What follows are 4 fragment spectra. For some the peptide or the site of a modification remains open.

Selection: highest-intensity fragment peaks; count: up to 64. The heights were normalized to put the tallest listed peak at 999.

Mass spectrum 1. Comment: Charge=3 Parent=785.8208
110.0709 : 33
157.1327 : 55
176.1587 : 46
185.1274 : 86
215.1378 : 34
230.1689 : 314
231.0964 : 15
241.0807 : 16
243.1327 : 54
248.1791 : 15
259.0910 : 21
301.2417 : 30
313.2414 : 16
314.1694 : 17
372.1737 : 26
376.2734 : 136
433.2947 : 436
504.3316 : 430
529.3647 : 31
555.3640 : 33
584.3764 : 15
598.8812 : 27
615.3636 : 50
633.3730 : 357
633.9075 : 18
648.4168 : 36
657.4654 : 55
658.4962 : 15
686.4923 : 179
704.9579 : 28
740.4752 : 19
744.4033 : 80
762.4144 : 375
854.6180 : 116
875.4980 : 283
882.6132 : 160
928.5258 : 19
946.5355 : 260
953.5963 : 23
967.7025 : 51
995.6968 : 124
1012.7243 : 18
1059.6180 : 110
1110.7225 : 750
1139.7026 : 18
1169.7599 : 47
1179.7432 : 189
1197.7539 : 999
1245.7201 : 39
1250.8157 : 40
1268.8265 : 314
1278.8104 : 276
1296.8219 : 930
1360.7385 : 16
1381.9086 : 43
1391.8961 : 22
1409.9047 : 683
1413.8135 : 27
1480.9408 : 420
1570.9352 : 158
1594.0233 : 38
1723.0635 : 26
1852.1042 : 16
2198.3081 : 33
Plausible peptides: {"[+229.1629]-VK[+229.1629]PVIDSVLALEEAGK[+229.1629]": "99%"}
Fragment matches: y1 (376.27) | y2 (433.29) | y3 (504.33) | y4 (633.37) | y5 (762.41) | y6 (875.50) | y7 (946.54) | y8 (1059.62) | y10 (1245.72) | y11 (1360.74) | b2 (686.49) | b4 (882.61) | b5 (995.70) | b6 (1110.72) | b7 (1197.75) | b8 (1296.82) | b9 (1409.90) | b10 (1480.94) | b11 (1594.02) | b12 (1723.06) | b13 (1852.10) | y4-H2O (615.36) | y5-H2O (744.40) | y7-H2O (928.53) | b7-H2O (1179.74) | b8-H2O (1278.81) | b9-H2O (1391.90) | a1 (301.24) | a2 (658.50) | a4 (854.62) | a5 (967.70) | a7 (1169.76) | a8 (1268.83) | a9 (1381.91) | internal-LA-CO (157.13) | internal-LA (185.13) | internal-LE-CO (215.14) | internal-EE-CO (231.10) | internal-EE-H2O (241.08) | internal-LE (243.13) | internal-EE (259.09) | internal-ALE (314.17) | internal-LEE (372.17) | whole tag (230.17)

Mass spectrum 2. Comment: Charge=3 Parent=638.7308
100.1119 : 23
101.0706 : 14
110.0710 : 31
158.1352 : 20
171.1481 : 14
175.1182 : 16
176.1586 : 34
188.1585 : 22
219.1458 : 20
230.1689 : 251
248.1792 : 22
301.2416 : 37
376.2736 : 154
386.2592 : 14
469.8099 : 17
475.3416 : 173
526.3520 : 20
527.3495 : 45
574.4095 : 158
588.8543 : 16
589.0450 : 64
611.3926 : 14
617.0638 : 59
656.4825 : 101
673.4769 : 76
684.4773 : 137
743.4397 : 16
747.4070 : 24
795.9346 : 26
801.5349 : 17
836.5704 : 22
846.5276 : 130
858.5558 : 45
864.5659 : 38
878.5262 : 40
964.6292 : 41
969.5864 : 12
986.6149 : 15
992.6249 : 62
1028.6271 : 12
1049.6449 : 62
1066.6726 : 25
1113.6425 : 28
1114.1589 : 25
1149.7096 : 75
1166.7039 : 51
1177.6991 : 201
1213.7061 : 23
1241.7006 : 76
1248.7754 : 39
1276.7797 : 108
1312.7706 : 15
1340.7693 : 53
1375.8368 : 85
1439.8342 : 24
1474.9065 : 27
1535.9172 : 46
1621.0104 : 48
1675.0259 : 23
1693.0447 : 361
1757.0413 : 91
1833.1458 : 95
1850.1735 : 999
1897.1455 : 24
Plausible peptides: {"[+229.1629]-PK[+229.1629]PM[+15.9949]QGQVVVK[+229.1629]": "70%", "[+229.1629]-PK[+229.1629]P[+15.9949]MQGQVVVK[+229.1629]": "30%"}
These differ only in where the modification sits.
Fragment matches under the best match: y1 (376.27) | y2 (475.34) | y3 (574.41) | y4 (673.48) | y5 (801.53) | y6 (858.56) | y7 (986.61) | b2 (684.48) | b6 (1113.64) | b7 (1241.70) | b8 (1340.77) | b9 (1439.83) | y7-NH3 (969.59) | y9-CH4SO (1166.70) | b4-CH4SO (864.57) | b5-CH4SO (992.62) | b6-CH4SO (1049.64) | b7-CH4SO (1177.70) | b9-CH4SO (1375.84) | b10-CH4SO (1474.91) | a2 (656.48) | a7 (1213.71) | a8 (1312.77) | Imm-Q (101.07) | whole tag (230.17)

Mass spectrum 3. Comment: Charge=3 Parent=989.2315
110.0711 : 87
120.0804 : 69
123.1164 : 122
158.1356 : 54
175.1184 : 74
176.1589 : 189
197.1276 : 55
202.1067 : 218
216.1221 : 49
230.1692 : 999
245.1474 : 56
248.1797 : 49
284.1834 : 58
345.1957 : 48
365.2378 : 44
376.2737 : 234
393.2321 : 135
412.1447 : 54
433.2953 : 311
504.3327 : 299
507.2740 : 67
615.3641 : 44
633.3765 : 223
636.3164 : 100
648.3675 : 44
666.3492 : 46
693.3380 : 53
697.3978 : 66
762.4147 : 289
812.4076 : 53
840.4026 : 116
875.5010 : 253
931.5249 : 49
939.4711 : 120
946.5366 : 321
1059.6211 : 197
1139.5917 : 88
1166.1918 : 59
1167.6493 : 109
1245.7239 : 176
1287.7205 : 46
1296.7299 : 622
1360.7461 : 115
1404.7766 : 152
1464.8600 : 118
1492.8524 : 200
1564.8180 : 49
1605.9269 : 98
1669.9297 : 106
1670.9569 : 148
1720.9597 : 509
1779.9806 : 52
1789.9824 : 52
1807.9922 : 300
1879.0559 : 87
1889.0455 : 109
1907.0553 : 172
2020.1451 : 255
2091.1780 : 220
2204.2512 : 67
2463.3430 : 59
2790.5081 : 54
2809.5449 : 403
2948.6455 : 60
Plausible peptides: {"[+229.1629]-YNEGFVK[+229.1629]PVIDSVLALEEAGK[+229.1629]": "99%"}
Fragment matches: y1 (376.27) | y2 (433.30) | y3 (504.33) | y4 (633.38) | y5 (762.41) | y6 (875.50) | y7 (946.54) | y8 (1059.62) | y10 (1245.72) | y11 (1360.75) | b1 (393.23) | b2 (507.27) | b3 (636.32) | b4 (693.34) | b5 (840.40) | b6 (939.47) | b7 (1296.73) | b8^2 (697.40) | b9 (1492.85) | b10 (1605.93) | b11 (1720.96) | b12 (1807.99) | b13 (1907.06) | b14 (2020.15) | b15 (2091.18) | b16 (2204.25) | y4-H2O (615.36) | b12-H2O (1789.98) | b13-H2O (1889.05) | a1 (365.24) | a5 (812.41) | a9 (1464.86) | a13 (1879.06) | internal-PV (197.13) | Imm-F (120.08) | whole tag (230.17)

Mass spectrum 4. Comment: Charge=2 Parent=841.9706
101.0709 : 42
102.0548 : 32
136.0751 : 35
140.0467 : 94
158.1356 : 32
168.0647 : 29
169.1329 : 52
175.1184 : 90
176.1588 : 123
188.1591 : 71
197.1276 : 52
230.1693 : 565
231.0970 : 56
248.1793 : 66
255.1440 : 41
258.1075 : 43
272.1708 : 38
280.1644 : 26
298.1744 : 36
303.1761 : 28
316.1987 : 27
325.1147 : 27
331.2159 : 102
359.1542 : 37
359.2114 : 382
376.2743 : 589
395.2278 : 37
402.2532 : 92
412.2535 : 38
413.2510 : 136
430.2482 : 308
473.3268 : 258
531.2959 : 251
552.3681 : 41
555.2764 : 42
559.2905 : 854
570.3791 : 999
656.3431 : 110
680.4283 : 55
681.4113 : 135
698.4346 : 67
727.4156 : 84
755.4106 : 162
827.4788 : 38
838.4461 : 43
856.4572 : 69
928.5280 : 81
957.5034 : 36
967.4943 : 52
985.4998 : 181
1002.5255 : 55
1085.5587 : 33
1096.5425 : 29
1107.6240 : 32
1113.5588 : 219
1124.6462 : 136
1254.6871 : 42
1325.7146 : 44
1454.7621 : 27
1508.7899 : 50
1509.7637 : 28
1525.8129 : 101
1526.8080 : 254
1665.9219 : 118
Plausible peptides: {"[+229.1629]-EAEPVTEQPPK[+229.1629]": "99%"}
Fragment matches: y1 (376.27) | y2 (473.33) | y3 (570.38) | y4 (698.43) | y5 (827.48) | y6 (928.53) | y8 (1124.65) | b1 (359.21) | b2 (430.25) | b3 (559.29) | b4 (656.34) | b5 (755.41) | b6 (856.46) | b7 (985.50) | b8 (1113.56) | y3-H2O (552.37) | y4-H2O (680.43) | y4-NH3 (681.41) | y8-NH3 (1107.62) | b6-H2O (838.45) | b7-H2O (967.49) | a1 (331.22) | a2 (402.25) | a3 (531.30) | a5 (727.42) | a7 (957.50) | a8 (1085.56) | internal-PV-CO (169.13) | internal-PV (197.13) | internal-TE (231.10) | internal-EQ (258.11) | internal-PVT-H2O (280.16) | internal-PVT (298.17) | internal-TEQ (359.15) | internal-PVTEQ (555.28) | Imm-Q (101.07) | Imm-E (102.05) | whole tag (230.17)

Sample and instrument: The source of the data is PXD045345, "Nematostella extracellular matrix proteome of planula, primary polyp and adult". Sample from Nematostella vectensis. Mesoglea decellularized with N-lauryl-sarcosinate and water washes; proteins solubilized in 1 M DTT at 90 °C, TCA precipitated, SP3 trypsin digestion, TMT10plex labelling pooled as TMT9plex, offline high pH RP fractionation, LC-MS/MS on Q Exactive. Proteins were cut into peptides with trypsin. Analysis was carried out on Q Exactive.